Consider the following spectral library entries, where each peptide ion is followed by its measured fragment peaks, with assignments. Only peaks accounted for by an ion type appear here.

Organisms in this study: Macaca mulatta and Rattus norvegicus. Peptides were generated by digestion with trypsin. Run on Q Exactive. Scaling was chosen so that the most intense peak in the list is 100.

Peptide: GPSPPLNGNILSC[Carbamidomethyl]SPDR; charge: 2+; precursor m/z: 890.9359
770.381[100.00%] [y(14)²⁺]
1442.701[49.55%] [y(13)]
1118.521[48.54%] [y(10)]
1232.566[16.73%] [y(11)]
721.293[14.65%] [y(6)]
224.102[14.29%] [b(3)-H2O]
1345.639[14.20%] [y(12)]
834.387[13.46%] [y(7)]
1626.785[11.94%] [y(15)]
387.195[11.26%] [y(3)]
175.119[10.50%] [y(1)]
127.086[10.49%] [a(2)]
242.110[10.16%] [b(3)]
155.080[8.51%] [b(2)]
Chance of being right: 99%